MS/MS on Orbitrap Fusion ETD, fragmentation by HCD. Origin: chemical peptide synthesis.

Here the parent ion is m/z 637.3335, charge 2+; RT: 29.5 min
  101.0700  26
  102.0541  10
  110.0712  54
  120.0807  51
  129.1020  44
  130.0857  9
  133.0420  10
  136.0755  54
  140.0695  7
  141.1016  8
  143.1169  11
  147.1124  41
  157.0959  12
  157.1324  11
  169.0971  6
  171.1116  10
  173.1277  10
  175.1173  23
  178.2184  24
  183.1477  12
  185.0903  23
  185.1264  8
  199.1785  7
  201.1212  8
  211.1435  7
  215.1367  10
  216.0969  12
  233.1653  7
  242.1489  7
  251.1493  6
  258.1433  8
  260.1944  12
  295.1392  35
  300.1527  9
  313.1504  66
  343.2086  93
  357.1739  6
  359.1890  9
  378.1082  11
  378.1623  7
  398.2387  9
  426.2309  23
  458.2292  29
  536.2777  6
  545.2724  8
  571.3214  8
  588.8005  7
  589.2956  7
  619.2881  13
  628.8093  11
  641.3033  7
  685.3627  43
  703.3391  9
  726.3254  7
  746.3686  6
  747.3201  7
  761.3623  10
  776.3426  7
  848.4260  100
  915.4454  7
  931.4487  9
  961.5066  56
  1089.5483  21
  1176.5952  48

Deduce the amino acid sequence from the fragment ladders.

The uncharged mass of the precursor at m/z 637.3335 (2+) is 1272.652 Da.

For the y series, read from the C-terminus and start from water plus a proton (19.018):
y1 175.1173: +156.0995 = R
y3 343.2086: +168.0913 = a mass that would fit A + P
y4 458.2292: +115.0206 = D
y5 571.3214: +113.0922 = L/I
y6 685.3627: +114.0413 = N
y7 848.4260: +163.0633 = Y
y8 961.5066: +113.0806 = L/I
y9 1089.5483: +128.0417 = Q
y10 1176.5952: +87.0469 = S
Subtract the last y ion from the whole peptide (MH+): 97.06 = P

b series, reading in from the N-terminus, initial value a proton (1.007):
b2 185.0903: +184.0830 = a mass that would fit P + S
b3 313.1504: +128.0601 = Q
b4 426.2309: +113.0805 = L/I
b5 589.2956: +163.0647 = Y
b6 703.3391: +114.0435 = N
b8 931.4487: +228.1096 = a mass that would fit D + L/I, or E + V, or M + P
Remaining mass between the last b ion and MH+ - H2O: 324.20 = a gap of unknown composition

Partial sequence: PSQLYNLD{168.0913}R. Leu and Ile weigh the same, so both are written L.

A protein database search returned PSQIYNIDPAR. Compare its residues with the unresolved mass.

168.0913 Da is PA, whose residues add up to 168.090.
Calculated mass 1272.646 Da; observed 1272.652 Da.

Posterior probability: 99%
What each peak is: 175.1173 y1; 343.2086 y3; 458.2292 y4; 571.3214 y5; 685.3627 y6; 848.4260 y7; 961.5066 y8; 1089.5483 y9; 545.2724 y9++; 1176.5952 y10; 588.8005 y10++; 185.0903 b2; 313.1504 b3; 426.2309 b4; 589.2956 b5; 703.3391 b6; 931.4487 b8; 536.2777 y9-H2O++; 295.1392 b3-H2O; 157.0959 a2; 398.2387 a4; 628.8093 parent-NH3++; 141.1016 int. PA-CO; 169.0971 int. PA; 216.0969 int. SQ; 242.1489 int. QI; 101.0700 immonium Q; 136.0755 immonium Y